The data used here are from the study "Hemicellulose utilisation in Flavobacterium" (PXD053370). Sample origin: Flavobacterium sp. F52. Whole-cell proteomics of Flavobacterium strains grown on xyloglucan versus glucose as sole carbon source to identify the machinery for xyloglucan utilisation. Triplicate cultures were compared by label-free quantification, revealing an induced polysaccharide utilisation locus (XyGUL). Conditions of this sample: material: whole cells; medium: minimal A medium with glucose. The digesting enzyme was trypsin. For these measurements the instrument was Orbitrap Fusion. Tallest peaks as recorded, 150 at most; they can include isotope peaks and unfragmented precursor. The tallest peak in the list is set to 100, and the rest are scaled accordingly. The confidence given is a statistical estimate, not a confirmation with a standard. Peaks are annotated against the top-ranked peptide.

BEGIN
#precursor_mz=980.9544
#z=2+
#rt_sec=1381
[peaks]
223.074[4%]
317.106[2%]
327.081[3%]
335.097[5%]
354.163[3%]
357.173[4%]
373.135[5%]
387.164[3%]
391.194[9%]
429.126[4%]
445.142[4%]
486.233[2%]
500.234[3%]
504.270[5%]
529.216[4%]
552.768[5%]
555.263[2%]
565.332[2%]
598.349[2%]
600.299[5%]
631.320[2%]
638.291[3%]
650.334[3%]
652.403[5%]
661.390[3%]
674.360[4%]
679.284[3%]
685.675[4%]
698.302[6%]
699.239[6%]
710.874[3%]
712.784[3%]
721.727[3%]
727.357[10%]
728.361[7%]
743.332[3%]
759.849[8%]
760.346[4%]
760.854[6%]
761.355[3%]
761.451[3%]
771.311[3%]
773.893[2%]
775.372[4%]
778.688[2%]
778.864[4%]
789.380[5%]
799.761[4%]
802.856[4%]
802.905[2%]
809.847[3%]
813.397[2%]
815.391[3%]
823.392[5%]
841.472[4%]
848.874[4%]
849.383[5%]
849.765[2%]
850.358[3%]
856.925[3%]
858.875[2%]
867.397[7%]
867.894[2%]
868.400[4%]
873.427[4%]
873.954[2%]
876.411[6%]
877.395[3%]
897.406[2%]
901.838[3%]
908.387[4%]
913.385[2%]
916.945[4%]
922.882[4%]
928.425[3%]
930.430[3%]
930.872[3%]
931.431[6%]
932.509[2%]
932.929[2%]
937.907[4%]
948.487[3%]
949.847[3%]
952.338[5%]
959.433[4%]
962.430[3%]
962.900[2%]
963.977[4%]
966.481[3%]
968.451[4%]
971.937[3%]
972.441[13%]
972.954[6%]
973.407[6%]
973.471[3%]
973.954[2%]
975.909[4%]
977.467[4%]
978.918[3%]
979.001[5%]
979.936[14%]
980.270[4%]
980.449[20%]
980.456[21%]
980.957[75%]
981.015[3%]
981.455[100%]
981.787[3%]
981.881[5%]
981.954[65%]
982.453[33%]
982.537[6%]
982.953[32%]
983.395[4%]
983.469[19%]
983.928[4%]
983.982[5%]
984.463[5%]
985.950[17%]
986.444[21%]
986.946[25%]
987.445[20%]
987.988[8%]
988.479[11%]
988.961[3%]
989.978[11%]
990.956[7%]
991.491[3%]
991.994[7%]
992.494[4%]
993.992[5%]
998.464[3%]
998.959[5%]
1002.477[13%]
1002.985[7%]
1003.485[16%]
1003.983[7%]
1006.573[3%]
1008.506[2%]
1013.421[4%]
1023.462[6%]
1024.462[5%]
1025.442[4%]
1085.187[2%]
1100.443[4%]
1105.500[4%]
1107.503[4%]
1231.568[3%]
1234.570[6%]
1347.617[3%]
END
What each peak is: y3 +SER at 391.19 | y4 +L at 504.27 | y7 +NEE at 876.41 | y8 +T at 977.47 | y9 +Q at 1105.50 | y10 +E at 1234.57 | y11 +L at 1347.62 | y14++ +QEE at 867.40 | y15++ +Q at 931.43 | b6 at 727.36 | y8-H2O at 959.43 | y14-NH3++ at 858.88 | parent-H2O++ at 971.94 | parent-NH3++ at 972.44 | parent++ at 980.96 | b6 iso1 at 728.36 | y14++ iso1 at 867.89 | y14++ iso2 at 868.40 | parent++ iso1 at 981.46 | parent++ iso2 at 981.95 | parent++ iso3 at 982.45
ID: VQQEELEQTNEELSER
Confidence in the match: near certain
Precursor error: -4.0 ppm; Intensity explained: 35%; Bond coverage: 9 of 15